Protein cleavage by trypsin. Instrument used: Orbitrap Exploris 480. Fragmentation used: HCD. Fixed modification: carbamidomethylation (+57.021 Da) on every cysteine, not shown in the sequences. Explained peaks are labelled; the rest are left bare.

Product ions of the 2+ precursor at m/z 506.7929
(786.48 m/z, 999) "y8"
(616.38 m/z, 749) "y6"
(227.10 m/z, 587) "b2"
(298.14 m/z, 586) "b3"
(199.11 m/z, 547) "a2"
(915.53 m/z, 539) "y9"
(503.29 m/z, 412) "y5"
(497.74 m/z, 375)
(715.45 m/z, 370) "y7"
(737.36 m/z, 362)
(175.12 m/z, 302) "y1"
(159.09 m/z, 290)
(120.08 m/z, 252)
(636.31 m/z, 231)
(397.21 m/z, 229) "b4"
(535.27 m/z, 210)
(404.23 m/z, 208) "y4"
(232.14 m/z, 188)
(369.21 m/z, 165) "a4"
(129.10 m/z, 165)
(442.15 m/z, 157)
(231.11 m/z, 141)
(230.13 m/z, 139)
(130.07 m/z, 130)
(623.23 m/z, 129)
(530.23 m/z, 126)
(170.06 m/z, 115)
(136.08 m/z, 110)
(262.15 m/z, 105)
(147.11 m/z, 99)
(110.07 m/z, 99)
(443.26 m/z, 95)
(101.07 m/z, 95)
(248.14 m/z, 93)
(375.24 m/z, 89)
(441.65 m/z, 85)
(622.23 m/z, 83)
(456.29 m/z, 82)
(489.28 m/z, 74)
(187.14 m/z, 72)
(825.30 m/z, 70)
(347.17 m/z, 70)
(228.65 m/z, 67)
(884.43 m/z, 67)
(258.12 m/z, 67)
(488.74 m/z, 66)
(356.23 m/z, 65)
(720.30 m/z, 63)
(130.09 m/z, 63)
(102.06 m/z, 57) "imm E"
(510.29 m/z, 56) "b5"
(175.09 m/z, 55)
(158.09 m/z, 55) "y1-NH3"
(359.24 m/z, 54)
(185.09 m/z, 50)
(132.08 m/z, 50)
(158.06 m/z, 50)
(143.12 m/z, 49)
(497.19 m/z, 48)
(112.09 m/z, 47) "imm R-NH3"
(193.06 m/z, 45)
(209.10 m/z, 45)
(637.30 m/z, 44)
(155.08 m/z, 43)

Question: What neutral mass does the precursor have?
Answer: A neutral mass of 1011.571 Da follows from (m/z − 1.00728) × 2.

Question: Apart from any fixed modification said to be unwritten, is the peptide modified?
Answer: No modifications to list.

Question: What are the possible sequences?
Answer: PEAVIVSAAR
ID confidence: 0.99